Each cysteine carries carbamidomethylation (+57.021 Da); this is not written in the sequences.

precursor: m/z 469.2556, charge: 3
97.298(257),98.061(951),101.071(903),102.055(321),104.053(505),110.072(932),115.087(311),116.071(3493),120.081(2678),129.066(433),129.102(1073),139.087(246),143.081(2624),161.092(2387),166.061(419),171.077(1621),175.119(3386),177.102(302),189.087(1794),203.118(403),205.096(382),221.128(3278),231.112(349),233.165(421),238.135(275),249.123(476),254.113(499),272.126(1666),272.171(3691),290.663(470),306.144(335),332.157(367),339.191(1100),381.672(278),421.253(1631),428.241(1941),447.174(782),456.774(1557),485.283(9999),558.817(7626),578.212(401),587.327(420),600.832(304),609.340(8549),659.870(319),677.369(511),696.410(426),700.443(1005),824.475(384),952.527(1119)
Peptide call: STTFGAGASRPVVR
Confidence: 0.99
Alternatives: none
Theoretical neutral mass: 1404.7474 Da; Mass error: -1.7 ppm; Share of listed intensity explained: 69%; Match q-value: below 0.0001; Protein: TonB-dependent receptor (CCNA_00214, A0A0H3C421); Location: 87-100; Protein's organism: Caulobacter vibrioides; Stretches of unproven order: G7-V13
Annotation:
97.298(257) <none>,98.061(951) <none>,101.071(903) <int(GA-CO)>,102.055(321) <none>,104.053(505) <none>,110.072(932) <none>,115.087(311) <none>,116.071(3493) <none>,120.081(2678) <imm F>,129.066(433) <int(GA)>,129.102(1073) <none>,139.087(246) <none>,143.081(2624) <none>,161.092(2387) <a2>,166.061(419) <none>,171.077(1621) <b2-H2O>,175.119(3386) <y1>,177.102(302) <int(FG-CO)>,189.087(1794) <b2>,203.118(403) <none>,205.096(382) <int(FG)>,221.128(3278) <int(TF-CO)>,231.112(349) <int(TF-H2O)>,233.165(421) <none>,238.135(275) <none>,249.123(476) <int(TF)>,254.113(499) <none>,272.126(1666) <b3-H2O>,272.171(3691) <none>,290.663(470) <none>,306.144(335) <int(TFG)>,332.157(367) <none>,339.191(1100) <none>,381.672(278) <none>,421.253(1631) <y8^2+>,428.241(1941) <none>,447.174(782) <none>,456.774(1557) <y9^2+>,485.283(9999) <y10^2+>,558.817(7626) <y11^2+>,578.212(401) <none>,587.327(420) <none>,600.832(304) <y12-NH3^2+>,609.340(8549) <y12^2+>,659.870(319) <y13^2+>,677.369(511) <none>,696.410(426) <y6-NH3>,700.443(1005) <none>,824.475(384) <y8-NH3>,952.527(1119) <y10-NH3>

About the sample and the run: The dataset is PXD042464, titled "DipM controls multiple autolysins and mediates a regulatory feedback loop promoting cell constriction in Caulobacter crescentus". Biological source: Caulobacter vibrioides. Experimental condition: strain: NA1000 derivative; material: cells; extract: anti-FLAG co-immunoprecipitation after formaldehyde crosslinking. Digestion was done with trypsin. Which instrument and fragmentation? Q Exactive Plus and HCD.